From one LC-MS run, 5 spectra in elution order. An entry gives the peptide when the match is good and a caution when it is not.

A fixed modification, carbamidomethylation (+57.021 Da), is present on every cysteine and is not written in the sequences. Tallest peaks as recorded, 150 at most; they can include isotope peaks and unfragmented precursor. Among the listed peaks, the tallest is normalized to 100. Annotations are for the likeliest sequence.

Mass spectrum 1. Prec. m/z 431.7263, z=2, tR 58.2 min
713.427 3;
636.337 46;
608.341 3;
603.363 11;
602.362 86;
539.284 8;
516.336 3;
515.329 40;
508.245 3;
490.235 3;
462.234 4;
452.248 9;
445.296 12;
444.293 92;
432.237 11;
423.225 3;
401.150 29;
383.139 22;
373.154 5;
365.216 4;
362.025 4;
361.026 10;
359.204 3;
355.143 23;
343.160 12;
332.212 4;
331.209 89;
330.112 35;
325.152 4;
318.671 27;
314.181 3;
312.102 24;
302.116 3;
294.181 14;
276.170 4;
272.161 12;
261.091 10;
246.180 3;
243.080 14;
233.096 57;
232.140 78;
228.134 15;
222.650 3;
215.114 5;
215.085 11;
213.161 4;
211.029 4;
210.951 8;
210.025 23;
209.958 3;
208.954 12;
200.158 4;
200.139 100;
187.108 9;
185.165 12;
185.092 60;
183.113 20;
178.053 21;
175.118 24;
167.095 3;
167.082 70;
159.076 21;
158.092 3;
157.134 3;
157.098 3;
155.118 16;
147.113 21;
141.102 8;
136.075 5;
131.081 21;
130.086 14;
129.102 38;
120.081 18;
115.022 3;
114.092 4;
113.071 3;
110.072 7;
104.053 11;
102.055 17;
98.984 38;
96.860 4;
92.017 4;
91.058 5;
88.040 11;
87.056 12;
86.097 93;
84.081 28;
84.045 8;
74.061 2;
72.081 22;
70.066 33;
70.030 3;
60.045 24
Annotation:
60.05	Imm-S
72.08	Imm-V
84.05	Imm-E-H2O
86.10	Imm-L/I
102.06	a1
104.05	Imm-M
129.10	internal VG-CO
131.08	internal SA-CO
157.10	internal VG
158.09	y1-NH3
159.08	internal SA
175.12	y1
185.17	internal LV-CO
213.16	internal LV
215.11	y2-NH3
222.65	y4^2
232.14	y2
233.10	a2
243.08	b2-H2O
261.09	b2
272.16	internal SAL
314.18	y3-NH3
330.11	b3-H2O
331.21	y3
332.21	y3 13C
401.15	b4-H2O
444.29	y4
445.30	y4 13C
515.33	y5
516.34	y5 13C
602.36	y6
603.36	y6 13C
Top hit: EMSALVGR
Confidence: high, 99%
Modified residues: none | Theoretical neutral mass: 861.4378 Da | Precursor mass error: +0.2 ppm

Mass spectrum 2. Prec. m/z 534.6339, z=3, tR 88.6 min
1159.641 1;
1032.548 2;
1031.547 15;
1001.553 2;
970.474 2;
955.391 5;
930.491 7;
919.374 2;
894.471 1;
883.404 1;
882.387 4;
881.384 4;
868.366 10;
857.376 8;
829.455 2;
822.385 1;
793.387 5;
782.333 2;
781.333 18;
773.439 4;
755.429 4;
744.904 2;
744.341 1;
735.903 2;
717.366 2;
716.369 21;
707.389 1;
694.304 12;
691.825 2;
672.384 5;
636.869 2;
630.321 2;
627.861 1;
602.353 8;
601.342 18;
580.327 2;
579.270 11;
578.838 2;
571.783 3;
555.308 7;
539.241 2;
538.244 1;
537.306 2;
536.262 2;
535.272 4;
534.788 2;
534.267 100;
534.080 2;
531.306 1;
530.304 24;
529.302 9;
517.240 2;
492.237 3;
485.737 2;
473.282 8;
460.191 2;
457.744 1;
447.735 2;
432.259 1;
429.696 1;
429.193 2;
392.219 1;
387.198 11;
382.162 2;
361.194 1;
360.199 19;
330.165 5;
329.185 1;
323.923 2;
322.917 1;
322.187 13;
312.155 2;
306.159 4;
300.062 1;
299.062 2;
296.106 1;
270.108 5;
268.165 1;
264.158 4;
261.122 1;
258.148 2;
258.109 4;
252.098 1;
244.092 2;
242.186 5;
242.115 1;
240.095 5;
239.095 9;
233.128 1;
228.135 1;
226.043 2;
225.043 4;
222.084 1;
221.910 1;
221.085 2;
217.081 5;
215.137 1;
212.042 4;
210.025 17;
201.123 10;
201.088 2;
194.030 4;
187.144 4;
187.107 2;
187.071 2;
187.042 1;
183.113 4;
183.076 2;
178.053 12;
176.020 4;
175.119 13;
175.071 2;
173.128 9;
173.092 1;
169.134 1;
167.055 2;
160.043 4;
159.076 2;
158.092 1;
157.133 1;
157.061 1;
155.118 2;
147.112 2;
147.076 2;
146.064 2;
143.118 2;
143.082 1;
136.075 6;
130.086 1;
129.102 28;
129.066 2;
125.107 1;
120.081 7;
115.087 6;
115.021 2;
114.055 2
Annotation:
158.09	y1-NH3
173.13	a2
175.12	y1
183.11	b2-H2O
201.12	b2
228.14	internal GLG
244.09	internal DAG
312.16	b3-H2O
330.17	b3
360.20	y3
473.28	y4
530.30	y5
531.31	y5 13C
580.33	y11^2
601.34	y6
627.86	y12-H2O^2
636.87	y12^2
716.37	y7
717.37	y7 13C
735.90	y14-H2O^2
744.90	y14^2
755.43	b7-H2O
773.44	b7
829.46	y8
930.49	y9
1001.55	b9
1031.55	y10
1032.55	y10 13C
1159.64	y11
Top hit: LSELKTTIDAGLGQR
Confidence: high, 99%
Modified residues: none | Theoretical neutral mass: 1600.8784 Da | Precursor mass error: +0.9 ppm

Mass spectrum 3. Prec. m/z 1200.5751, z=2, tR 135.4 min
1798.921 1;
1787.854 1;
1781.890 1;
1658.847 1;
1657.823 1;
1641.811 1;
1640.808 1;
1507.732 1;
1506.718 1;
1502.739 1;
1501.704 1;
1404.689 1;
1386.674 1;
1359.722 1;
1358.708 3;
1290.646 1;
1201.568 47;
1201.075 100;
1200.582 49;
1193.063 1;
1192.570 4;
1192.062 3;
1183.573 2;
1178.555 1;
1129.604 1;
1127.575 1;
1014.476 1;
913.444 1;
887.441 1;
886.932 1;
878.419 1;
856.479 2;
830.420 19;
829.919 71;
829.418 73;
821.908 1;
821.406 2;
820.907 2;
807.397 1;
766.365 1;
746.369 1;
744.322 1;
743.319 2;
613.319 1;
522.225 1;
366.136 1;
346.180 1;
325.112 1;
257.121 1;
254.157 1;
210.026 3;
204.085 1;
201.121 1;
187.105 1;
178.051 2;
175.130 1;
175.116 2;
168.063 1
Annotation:
175.12	y1
257.12	b3
346.18	y3
743.32	b7
744.32	b7 13C
766.37	y6
820.91	y13-NH3^2
821.41	y13-NH3^2 13C
821.91	y13-NH3^2 13C2
829.42	y13^2
829.92	y13^2 13C
830.42	y13^2 13C2
878.42	y14-NH3^2
886.93	y14^2
887.44	y14^2 13C
913.44	y7
1014.48	y8
1127.58	y9
1192.06	precursor-NH3^2
1192.57	precursor-NH3^2 13C
1193.06	precursor-NH3^2 13C2
1290.65	y10
1386.67	b12
1404.69	y11
1640.81	y13-NH3
1641.81	y13-NH3 13C
1657.82	y13
Top hit: AQGLEEDPRNYLTFFCLGNR
Confidence: low, 60%

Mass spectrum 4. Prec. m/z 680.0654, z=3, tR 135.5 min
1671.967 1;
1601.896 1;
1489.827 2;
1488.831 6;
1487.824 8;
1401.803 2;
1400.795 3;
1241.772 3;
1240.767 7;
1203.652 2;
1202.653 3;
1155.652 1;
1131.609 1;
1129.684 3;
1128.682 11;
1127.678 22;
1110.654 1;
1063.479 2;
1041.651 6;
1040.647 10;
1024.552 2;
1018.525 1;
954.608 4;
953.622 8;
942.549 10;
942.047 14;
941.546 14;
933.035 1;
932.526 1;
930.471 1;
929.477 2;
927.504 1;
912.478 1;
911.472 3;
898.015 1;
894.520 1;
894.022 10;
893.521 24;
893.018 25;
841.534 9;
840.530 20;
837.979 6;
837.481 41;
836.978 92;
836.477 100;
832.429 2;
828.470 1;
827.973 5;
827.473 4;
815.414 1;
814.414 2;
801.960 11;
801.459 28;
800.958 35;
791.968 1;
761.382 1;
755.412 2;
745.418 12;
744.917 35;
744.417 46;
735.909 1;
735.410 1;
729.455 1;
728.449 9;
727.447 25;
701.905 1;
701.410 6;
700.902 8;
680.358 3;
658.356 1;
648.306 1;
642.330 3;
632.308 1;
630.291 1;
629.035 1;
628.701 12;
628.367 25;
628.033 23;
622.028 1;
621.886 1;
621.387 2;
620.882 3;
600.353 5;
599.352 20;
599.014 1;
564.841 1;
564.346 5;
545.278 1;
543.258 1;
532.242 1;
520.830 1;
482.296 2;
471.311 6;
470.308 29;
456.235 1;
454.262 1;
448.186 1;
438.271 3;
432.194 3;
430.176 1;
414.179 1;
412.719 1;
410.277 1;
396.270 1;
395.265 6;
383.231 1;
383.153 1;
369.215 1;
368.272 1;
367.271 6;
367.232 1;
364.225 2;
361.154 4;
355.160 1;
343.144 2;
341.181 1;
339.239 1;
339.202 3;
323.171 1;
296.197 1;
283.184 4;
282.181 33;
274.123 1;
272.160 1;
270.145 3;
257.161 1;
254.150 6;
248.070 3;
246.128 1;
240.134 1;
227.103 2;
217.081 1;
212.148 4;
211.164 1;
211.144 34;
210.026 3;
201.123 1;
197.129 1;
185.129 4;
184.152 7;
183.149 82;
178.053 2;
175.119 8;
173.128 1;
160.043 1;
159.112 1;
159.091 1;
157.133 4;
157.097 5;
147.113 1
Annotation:
157.10	b2
157.13	internal IA-CO
173.13	internal IS-CO
175.12	y1
183.15	internal PI-CO
184.15	internal PI-CO 13C
185.13	internal IA
197.13	internal VP
201.12	internal IS
211.14	internal PI
212.15	internal PI 13C
227.10	internal EP
246.13	internal CL-CO
248.07	internal SC
254.15	b3
257.16	y2-NH3
272.16	internal AIS
274.12	internal CL
282.18	internal PIA
283.18	internal PIA 13C
296.20	internal PVV
339.24	a4
343.14	internal ISC-H2O
361.15	internal ISC
364.23	y6^2
367.23	b4
395.27	internal PIAI
396.27	internal PIAI 13C
410.28	a5
432.19	internal AISC
438.27	b5
448.19	internal SCLS
470.31	y4
471.31	y4 13C
482.30	internal PIAIS
520.83	y9^2
564.35	y10^2
599.35	y5
600.35	y5 13C
620.88	y11^2
621.39	y11^2 13C
621.89	y11^2 13C2
628.03	y17^3
628.37	y17^3 13C
628.70	y17^3 13C2
629.04	y17^3 13C3
642.33	internal PIAISC
700.90	y12^2
701.41	y12^2 13C
701.91	y12^2 13C2
727.45	y6
728.45	y6 13C
729.46	y6 13C2
735.41	y13-H2O^2
735.91	y13-NH3^2
744.42	y13^2
744.92	y13^2 13C
745.42	y13^2 13C2
800.96	y14^2
801.46	y14^2 13C
801.96	y14^2 13C2
827.47	y15-H2O^2
827.97	y15-H2O^2 13C
828.47	y15-H2O^2 13C2
836.48	y15^2
836.98	y15^2 13C
837.48	y15^2 13C2
837.98	y15^2 13C3
840.53	y7
841.53	y7 13C
893.02	y16^2
893.52	y16^2 13C
894.02	y16^2 13C2
894.52	y16^2 13C3
932.53	b18^2
933.04	b18^2 13C
941.55	y17^2
942.05	y17^2 13C
942.55	y17^2 13C2
953.62	y8
1040.65	y9
1041.65	y9 13C
1110.65	y10-NH3
1127.68	y10
1128.68	y10 13C
1129.68	y10 13C2
1240.77	y11
1241.77	y11 13C
1400.80	y12
1401.80	y12 13C
1487.82	y13
1488.83	y13 13C
1489.83	y13 13C2
Top hit: GVPIAISCLSSLLKEPVVR
Confidence: high, 99%
Modified residues: only the fixed ones | Theoretical neutral mass: 2037.1656 Da | Precursor mass error: +4.3 ppm

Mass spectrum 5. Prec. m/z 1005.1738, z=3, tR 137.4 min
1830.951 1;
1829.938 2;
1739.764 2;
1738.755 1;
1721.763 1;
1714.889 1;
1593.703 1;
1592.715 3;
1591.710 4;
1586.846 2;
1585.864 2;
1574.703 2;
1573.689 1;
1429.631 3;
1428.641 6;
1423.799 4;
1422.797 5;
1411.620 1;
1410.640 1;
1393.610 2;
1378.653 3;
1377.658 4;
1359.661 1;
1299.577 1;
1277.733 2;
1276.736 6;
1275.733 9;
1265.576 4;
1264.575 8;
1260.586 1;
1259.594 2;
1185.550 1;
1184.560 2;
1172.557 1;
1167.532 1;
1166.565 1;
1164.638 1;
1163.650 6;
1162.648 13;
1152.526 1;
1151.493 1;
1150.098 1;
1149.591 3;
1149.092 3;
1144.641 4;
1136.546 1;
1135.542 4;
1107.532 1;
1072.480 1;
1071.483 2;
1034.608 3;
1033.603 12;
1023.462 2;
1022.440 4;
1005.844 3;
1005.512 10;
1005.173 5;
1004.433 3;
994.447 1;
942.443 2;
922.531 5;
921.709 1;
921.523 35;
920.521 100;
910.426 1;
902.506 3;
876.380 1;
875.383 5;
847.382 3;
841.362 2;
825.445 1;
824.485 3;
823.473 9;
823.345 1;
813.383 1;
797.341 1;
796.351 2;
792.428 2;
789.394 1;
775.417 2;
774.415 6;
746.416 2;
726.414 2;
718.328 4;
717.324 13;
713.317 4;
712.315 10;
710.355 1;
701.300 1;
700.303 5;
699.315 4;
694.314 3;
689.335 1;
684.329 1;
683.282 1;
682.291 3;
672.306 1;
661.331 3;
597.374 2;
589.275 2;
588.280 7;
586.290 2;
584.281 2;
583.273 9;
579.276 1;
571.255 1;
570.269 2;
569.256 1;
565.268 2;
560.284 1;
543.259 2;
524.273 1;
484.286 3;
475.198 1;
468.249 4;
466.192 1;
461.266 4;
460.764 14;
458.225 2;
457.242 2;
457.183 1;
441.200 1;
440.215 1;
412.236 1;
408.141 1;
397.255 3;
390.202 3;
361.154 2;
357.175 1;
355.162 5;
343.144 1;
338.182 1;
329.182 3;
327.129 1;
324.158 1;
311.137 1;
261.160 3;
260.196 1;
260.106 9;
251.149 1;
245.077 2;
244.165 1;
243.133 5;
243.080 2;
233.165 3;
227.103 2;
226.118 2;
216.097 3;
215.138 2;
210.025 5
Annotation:
215.14	internal LE-CO
216.10	internal TN
226.12	internal PQ
227.10	internal EP
233.17	internal FI-CO
243.08	b2-NH3
243.13	internal LE
245.08	internal DE
251.15	internal HL
260.11	b2
260.20	y2
261.16	internal FI
311.14	internal YF
324.16	internal PPE
329.18	internal TNL
338.18	internal LSH
343.14	b3-H2O
355.16	internal EPQ
357.18	internal NLE
361.15	b3
390.20	internal FIE
397.26	y3
408.14	internal DEY
412.24	y7^2
457.18	b4-H2O
457.24	internal QTNL
458.23	internal TNLE
460.76	y8^2
461.27	y8^2 13C
468.25	internal LEPQ
475.20	b4
484.29	y4
524.27	internal PPELS
560.28	a5
570.27	b5-H2O
571.26	b5-NH3
583.27	internal PQELD
584.28	internal PQELD 13C
588.28	b5
597.37	y5
661.33	internal PPELSH
699.32	b6-H2O
700.30	b6-NH3
701.30	b6-NH3 13C
712.32	internal PQELDE
713.32	internal PQELDE 13C
717.32	b6
718.33	b6 13C
726.41	y6
797.34	b7-NH3
823.47	y7
902.51	y8-H2O
920.52	y8
921.52	y8 13C
922.53	y8 13C2
942.44	b8
1005.17	precursor^3
1005.51	precursor^3 13C
1005.84	precursor^3 13C2
1033.60	y9
1034.61	y9 13C
1071.48	b9
1072.48	b9 13C
1144.64	y10-H2O
1149.09	y19^2
1149.59	y19^2 13C
1150.10	y19^2 13C2
1162.65	y10
1163.65	y10 13C
1166.57	b10-H2O
1167.53	b10-NH3
1184.56	b10
1275.73	y11
1276.74	y11 13C
1277.73	y11 13C2
1299.58	b11
1377.66	b23^2
1410.64	b12-H2O
1411.62	b12-NH3
1422.80	y12
1423.80	y12 13C
1428.64	b12
1573.69	b13-H2O
1585.86	y13
1591.71	b13
1592.72	b13 13C
1714.89	y14
1738.76	b14
1739.76	b14 13C
1829.94	y15
1830.95	y15 13C
Top hit: MQTNLEPQELDEYFIEIPPELSHLK
Confidence: fairly high, 90%
Modified residues: none | Theoretical neutral mass: 3012.4790 Da | Precursor mass error: +6.8 ppm

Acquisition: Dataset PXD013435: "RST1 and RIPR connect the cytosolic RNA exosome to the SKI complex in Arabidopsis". Organism of origin: Arabidopsis thaliana. Experimental condition: strain: Col-0; material: flower buds. Proteins were proteolysed with trypsin. Measured on Q Exactive.